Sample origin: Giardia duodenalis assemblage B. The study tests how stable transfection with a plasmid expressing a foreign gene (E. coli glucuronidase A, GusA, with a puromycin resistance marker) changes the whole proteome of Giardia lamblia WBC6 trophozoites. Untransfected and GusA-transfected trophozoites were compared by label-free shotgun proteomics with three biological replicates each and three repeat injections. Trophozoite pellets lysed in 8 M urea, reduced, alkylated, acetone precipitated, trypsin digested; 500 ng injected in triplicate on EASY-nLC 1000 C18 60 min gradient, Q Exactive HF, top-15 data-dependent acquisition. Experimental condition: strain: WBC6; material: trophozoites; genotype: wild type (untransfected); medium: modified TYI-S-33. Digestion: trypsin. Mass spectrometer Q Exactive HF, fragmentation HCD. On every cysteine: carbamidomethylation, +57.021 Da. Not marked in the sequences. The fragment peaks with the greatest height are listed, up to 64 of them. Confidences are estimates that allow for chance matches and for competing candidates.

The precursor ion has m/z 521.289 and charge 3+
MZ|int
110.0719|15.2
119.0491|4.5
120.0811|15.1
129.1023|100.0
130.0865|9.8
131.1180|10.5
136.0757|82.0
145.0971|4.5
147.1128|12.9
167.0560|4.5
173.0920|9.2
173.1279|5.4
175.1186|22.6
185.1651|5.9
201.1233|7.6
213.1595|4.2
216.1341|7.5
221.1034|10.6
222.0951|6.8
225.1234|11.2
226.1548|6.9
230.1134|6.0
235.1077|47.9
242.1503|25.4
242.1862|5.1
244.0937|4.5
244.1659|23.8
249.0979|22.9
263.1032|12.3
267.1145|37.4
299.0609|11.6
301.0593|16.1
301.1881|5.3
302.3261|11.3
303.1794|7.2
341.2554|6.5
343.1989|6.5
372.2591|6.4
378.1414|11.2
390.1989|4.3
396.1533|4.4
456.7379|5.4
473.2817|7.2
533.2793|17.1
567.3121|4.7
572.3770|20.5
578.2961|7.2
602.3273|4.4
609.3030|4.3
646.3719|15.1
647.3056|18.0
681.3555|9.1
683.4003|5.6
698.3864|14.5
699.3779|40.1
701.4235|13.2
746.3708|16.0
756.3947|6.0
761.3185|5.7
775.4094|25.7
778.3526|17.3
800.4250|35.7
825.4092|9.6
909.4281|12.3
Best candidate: KIVENNYESLKPK
Chance of being right: 99%
Chemical formula: C70H116N18O22
Monoisotopic mass: 1560.8512 Da
Taxon: Giardia duodenalis
Neutral mass: 1560.845 Da
Peaks accounted for:
147.1128  y1
244.1659  y2
372.2591  y3
572.3770  y5
701.4235  y6
242.1862  b2
341.2554  b3
698.3864  b6
129.1023  y1-H2O
130.0865  y1-NH3
226.1548  y2-H2O
567.3121  b5-NH3
681.3555  b6-NH3
699.3779  b12-H2O^2
136.0757  imm. Y